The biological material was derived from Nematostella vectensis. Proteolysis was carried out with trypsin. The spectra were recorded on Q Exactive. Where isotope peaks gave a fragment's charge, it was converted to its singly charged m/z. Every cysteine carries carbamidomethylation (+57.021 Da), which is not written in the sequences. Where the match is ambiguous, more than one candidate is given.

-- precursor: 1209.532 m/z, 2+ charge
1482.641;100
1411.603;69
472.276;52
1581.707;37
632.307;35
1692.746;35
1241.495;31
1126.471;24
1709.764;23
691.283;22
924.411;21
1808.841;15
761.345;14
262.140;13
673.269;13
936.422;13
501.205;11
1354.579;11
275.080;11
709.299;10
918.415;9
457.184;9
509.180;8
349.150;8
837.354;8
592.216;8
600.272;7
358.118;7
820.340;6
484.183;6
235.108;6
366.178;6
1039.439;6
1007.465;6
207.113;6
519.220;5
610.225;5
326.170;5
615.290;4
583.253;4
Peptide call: SFNCTVQVAGLDSDYECPIDK
Confidence: very strong
Calculated monoisotopic mass: 2417.0515 Da
Explained intensity: 88%
Backbone bonds with an ion: 17 of 20
Species: Nematostella vectensis
Stretches of unproven order: S1-F2, P18-I19, D20-K21
Peak identities:
y2	262.140
y4	472.276
y5	632.307
y6	761.345
y7	924.411
y8	1039.439
y9	1126.471
y10	1241.495
y11	1354.579
y12	1411.603
y13	1482.641
y14	1581.707
y15	1709.764
y16	1808.841
b2	235.108
b3	349.150
b4	509.180
b5	610.225
b6	709.299
b7	837.354
b8	936.422
b9	1007.465
y15-NH3	1692.746
b5-H2O	592.216
b6-H2O	691.283
b8-H2O	918.415
a2	207.113
NC internal	275.080
PID internal	326.170